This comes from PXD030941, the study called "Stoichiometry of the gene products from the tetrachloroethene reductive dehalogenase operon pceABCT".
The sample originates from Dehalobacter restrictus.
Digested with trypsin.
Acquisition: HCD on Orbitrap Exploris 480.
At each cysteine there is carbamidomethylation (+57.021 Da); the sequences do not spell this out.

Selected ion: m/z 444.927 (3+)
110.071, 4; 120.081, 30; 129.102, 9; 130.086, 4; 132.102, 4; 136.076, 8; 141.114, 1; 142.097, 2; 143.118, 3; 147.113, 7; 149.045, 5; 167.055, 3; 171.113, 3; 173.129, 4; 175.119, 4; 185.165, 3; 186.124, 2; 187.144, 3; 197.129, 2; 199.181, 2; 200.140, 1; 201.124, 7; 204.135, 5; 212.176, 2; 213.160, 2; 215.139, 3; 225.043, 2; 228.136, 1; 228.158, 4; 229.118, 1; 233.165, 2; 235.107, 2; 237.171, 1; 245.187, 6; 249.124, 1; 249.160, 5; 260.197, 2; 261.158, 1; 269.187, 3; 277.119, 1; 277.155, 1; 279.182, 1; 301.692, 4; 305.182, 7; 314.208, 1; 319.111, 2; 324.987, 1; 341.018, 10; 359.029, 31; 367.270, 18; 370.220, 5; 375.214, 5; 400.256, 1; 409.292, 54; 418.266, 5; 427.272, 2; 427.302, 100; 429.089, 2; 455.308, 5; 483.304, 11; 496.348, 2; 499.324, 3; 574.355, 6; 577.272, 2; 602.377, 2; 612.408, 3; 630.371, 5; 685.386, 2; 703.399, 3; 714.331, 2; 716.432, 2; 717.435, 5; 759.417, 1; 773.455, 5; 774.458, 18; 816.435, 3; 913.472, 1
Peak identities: 147.113 y1, 204.135 y2, 305.182 y3, 418.266 y4, 574.355 y6, 703.399 y7, 370.220 b3, 483.304 b4, 630.371 b5, 759.417 b6, 816.435 b7, 129.102 y1-H2O, 130.086 y1-NH3, 186.124 y2-H2O, 400.256 y4-H2O, 201.124 y4-NH3^2, 499.324 y5-H2O, 685.386 y7-H2O, 120.081 b2-NH3^2, 455.308 a4, 602.377 a5, 314.208 int(VLT)
Interpretation: VRNLFEGVLTGK (0.99)
Modified residues: none; Molecular formula: C60H101N17O17; Calculated monoisotopic mass: 1331.7561 Da; Intensity explained: 26%; Bonds covered: 9 of 11; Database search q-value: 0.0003; Protein match: Glutamate dehydrogenase (GQ588_12140, A0A857DL77); Location: 183-194; Taxon: Dehalobacter restrictus; Order taken from the database: V1-N3